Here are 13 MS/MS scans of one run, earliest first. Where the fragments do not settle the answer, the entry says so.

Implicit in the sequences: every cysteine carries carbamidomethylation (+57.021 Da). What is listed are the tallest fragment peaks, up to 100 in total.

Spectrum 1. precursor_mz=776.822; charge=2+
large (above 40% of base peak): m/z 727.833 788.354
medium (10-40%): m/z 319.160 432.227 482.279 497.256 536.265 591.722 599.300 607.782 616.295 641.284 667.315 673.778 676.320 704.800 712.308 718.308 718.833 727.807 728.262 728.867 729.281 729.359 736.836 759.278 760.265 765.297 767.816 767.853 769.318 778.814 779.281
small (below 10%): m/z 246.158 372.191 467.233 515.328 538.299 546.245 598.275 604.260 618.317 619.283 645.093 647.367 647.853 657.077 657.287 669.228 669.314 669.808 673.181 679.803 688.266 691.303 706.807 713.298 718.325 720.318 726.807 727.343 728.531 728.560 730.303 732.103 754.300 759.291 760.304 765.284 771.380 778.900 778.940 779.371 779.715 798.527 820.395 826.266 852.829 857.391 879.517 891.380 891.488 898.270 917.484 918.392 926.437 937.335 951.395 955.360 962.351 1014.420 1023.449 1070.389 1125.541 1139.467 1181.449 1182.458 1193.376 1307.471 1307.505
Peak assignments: no ion series assigned
Peptide call: no peptide assigned

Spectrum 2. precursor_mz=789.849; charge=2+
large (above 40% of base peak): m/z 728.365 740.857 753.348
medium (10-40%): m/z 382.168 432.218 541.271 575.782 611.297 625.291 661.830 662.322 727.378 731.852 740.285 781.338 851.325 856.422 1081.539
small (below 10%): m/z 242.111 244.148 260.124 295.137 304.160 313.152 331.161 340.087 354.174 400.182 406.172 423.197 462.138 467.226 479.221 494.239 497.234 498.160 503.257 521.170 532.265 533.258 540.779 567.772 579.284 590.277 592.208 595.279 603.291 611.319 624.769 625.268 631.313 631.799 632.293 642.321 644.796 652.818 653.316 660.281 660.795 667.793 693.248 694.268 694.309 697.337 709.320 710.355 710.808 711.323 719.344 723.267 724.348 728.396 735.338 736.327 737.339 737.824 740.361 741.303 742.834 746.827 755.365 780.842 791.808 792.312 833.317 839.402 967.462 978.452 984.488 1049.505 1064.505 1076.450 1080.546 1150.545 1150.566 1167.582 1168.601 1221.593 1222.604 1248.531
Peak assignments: no ion series assigned
Peptide call: unidentified

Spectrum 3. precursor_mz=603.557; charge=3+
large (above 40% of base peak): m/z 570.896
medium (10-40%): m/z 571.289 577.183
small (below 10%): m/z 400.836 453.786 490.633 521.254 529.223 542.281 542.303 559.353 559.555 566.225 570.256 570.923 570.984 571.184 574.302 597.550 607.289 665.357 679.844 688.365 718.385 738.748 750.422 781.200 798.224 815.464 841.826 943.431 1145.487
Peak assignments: no ion series assigned
Peptide call: no reliable match

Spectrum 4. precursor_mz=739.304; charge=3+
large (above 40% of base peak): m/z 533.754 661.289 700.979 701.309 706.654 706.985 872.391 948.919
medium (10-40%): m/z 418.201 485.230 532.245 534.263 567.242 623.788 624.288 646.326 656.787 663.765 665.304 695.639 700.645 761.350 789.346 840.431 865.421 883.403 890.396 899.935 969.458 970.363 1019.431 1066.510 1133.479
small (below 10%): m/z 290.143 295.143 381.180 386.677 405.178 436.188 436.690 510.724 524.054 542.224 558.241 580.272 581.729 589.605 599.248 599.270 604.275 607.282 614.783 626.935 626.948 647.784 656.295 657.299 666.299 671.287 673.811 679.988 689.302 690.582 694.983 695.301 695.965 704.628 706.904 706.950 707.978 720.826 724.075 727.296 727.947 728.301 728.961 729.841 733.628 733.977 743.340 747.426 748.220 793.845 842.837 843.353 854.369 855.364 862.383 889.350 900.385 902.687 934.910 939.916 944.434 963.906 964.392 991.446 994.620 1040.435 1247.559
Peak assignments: no ion series assigned
Peptide call: no reliable match

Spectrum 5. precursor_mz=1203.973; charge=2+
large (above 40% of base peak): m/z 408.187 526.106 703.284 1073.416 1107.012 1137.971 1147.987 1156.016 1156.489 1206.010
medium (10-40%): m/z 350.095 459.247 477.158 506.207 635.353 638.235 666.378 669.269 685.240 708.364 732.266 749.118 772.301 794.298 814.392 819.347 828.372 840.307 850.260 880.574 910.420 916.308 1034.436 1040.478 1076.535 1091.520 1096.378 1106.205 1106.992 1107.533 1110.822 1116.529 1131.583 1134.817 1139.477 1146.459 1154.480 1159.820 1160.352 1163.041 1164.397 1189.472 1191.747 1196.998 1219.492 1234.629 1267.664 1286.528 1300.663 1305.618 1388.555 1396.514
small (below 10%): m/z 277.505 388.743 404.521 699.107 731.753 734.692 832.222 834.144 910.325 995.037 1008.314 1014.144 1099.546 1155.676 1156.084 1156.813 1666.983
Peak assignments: no ion series assigned
Peptide call: unknown

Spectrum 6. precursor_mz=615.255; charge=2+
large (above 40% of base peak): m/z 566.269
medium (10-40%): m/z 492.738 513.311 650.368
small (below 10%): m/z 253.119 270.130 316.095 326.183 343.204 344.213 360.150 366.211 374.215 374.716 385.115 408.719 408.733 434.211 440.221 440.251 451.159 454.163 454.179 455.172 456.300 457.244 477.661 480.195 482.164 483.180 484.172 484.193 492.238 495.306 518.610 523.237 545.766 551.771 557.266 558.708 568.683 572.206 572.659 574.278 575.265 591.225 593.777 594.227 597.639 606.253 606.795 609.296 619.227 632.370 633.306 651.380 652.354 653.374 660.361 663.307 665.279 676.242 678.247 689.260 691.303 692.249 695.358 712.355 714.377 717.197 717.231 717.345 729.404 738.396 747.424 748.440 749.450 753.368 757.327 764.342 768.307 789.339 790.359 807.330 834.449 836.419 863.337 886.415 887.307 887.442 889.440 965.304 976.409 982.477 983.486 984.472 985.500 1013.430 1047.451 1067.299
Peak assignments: no ion series assigned
Peptide call: unassigned

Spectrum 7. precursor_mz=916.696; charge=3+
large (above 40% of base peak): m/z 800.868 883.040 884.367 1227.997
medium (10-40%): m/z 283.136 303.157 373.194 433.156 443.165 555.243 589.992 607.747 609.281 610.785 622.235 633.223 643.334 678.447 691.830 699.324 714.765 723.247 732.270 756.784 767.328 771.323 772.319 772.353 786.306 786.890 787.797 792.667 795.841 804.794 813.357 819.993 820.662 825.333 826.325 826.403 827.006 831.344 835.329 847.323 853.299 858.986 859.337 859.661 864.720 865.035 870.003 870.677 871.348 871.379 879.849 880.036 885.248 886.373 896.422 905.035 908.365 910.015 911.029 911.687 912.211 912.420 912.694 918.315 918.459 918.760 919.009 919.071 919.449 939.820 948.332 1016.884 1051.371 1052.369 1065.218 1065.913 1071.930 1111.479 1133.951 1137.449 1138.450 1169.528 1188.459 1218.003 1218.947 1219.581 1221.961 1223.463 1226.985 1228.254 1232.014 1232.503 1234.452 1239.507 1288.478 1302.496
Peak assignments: no ion series assigned
Peptide call: unknown

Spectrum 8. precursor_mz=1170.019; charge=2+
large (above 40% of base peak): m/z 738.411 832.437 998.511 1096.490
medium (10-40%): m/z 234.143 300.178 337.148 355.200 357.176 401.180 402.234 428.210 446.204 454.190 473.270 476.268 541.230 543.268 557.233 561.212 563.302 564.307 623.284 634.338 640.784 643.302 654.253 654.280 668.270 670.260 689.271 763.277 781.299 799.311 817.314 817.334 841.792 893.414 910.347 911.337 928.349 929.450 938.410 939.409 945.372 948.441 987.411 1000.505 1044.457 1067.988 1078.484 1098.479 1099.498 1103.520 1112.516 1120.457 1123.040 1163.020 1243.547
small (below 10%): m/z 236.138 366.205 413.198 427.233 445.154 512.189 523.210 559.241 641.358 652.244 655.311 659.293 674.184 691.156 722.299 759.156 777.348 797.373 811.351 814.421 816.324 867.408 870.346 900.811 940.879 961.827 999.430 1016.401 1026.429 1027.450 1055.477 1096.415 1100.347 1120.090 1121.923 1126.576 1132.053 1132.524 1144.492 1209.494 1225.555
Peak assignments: no ion series assigned
Peptide call: unknown

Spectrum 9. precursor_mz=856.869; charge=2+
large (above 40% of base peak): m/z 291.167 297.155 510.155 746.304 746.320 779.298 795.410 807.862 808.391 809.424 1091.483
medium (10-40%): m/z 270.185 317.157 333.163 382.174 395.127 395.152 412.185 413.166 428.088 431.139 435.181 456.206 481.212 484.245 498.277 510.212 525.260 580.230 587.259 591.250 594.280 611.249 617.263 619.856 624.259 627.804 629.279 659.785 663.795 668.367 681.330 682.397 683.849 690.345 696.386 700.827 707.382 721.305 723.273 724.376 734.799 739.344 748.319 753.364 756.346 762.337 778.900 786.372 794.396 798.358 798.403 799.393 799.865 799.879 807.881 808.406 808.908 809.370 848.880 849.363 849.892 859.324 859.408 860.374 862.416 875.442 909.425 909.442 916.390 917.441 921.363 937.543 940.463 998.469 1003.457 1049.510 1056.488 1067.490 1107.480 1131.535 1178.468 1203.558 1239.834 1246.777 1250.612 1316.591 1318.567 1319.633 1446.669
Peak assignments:
m/z 297.155: b3-H3PO4
m/z 395.127: b3
m/z 412.185: b4-H3PO4
m/z 484.245: y4-H2O
m/z 510.155: b4
m/z 525.260: b5-H3PO4
m/z 746.320: y6
m/z 756.346: b8-H3PO4
m/z 779.298: b7-H2O
m/z 807.881: parent-H3PO4²⁺
m/z 859.408: y7
m/z 998.469: b10-H3PO4
m/z 1003.457: y9
m/z 1203.558: y11
Peptide call: S[+79.9663]NIDISSGLEDEEPK, medium

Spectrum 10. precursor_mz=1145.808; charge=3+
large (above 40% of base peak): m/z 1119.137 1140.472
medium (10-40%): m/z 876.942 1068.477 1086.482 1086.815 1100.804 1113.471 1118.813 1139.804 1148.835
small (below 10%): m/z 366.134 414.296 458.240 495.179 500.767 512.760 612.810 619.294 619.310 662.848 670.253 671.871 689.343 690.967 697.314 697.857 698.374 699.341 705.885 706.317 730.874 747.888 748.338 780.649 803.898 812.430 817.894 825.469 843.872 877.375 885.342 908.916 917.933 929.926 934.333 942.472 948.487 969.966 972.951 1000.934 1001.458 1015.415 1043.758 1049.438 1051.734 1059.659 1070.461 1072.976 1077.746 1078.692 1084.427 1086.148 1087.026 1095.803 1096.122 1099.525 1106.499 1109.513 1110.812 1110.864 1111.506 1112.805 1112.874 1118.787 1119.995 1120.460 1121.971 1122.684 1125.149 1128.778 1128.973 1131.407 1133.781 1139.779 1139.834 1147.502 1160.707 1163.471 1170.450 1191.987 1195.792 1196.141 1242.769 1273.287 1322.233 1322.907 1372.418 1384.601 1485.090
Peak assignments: no ion series assigned
Peptide call: unknown

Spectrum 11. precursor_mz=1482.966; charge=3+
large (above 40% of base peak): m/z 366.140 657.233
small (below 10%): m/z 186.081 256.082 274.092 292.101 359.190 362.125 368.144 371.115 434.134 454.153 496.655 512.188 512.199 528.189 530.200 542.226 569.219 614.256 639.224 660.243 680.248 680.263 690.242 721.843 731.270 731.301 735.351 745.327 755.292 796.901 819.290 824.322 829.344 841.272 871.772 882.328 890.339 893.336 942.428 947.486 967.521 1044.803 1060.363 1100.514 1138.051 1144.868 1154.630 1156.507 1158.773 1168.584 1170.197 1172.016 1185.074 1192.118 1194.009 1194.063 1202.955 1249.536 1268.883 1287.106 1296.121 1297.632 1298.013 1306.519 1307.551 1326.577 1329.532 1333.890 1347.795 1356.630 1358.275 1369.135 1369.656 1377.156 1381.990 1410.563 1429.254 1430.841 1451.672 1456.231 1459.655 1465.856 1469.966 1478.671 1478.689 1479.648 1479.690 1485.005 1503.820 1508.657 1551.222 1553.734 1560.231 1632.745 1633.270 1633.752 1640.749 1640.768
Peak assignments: no ion series assigned
Peptide call: no confident match

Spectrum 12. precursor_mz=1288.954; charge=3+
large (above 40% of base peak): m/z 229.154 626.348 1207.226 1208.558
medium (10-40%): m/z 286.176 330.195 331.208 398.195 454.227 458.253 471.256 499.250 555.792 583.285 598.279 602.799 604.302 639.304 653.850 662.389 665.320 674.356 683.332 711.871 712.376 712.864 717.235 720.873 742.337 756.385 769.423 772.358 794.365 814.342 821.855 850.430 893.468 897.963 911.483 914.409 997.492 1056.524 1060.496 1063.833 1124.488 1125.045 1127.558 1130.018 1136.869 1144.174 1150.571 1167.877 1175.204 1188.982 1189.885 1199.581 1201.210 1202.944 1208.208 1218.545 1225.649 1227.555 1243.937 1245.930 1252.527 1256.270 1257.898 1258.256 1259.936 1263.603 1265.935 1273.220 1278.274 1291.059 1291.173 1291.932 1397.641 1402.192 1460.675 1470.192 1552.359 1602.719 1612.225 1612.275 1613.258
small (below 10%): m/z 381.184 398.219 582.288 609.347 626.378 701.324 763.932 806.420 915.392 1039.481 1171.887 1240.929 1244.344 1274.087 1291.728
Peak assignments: no ion series assigned
Peptide call: unidentified

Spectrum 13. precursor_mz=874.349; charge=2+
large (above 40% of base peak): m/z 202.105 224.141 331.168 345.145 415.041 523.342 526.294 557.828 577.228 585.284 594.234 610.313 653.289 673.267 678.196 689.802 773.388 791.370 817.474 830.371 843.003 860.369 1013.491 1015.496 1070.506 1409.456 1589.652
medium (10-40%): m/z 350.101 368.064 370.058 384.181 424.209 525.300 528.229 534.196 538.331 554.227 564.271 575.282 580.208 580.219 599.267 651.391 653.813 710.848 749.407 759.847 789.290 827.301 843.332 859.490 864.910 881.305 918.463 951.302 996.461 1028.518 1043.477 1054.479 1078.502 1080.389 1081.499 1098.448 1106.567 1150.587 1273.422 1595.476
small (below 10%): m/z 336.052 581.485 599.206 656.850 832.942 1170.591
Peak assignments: no ion series assigned
Peptide call: unknown

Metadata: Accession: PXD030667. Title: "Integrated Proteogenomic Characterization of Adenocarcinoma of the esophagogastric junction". Taxon: Homo sapiens. Digestion: trypsin. Note that the instrument was autoflex.